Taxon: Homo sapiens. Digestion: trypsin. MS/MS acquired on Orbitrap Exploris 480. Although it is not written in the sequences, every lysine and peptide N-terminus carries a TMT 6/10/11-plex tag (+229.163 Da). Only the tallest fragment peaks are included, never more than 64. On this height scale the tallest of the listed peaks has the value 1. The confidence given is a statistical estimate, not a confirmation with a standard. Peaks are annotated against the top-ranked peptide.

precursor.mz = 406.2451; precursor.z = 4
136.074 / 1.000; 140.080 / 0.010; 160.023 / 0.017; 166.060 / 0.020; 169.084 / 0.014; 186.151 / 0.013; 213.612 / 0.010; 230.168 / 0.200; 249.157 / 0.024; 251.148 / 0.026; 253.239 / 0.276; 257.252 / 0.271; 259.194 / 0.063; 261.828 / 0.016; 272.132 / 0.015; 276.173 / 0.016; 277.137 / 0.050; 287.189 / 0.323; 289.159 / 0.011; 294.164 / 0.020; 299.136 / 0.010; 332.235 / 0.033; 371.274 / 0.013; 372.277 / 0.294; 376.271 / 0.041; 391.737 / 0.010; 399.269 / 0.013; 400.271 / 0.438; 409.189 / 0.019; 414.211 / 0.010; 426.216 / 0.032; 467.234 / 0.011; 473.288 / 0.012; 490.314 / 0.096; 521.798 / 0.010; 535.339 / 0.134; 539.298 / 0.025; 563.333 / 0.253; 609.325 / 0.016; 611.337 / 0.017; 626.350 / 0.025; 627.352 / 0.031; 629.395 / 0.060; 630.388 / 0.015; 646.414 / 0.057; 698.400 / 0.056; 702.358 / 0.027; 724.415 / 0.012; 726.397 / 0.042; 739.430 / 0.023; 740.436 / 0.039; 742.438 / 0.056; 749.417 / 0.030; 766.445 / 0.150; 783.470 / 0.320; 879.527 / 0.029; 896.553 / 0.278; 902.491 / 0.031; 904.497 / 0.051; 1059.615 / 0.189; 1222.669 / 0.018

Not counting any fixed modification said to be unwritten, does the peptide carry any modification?
None to report.

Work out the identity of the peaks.
y1 +K (376.271) | y2 +N (490.314) | y3 +R (646.414) | y4 +H (783.470) | y4+++ (261.828) | y5 +I (896.553) | y6 +Y (1059.615) | y7 +Y (1222.669) | b1 +G (287.189) | b2 +L (400.271) | b3 +Y (563.333) | b4 +Y (726.397) | y2-NH3 (473.288) | y4-NH3 (766.445) | y5-NH3 (879.527) | y6-NH3++ (521.798) | a1 (259.194) | a2 (372.277) | a3 (535.339) | a4 (698.400) | internal-IH (251.148) | internal-HR (294.164) | internal-YIH (414.211) | Y immonium (136.074) | whole tag (230.168)

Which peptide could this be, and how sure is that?
1. GLYYIHRNK, probability 99%

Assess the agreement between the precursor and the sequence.
The calculated m/z comes out at 406.2449, for an error of +0.4 ppm.

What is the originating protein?
Cyclin-dependent kinase 9 (CDK9, P50750), residues 136 to 144.

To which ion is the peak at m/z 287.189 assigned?
The peak at m/z 287.189 is b1: the first residue (G), charge 1+.

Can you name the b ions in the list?
b1, b2, b3 and b4.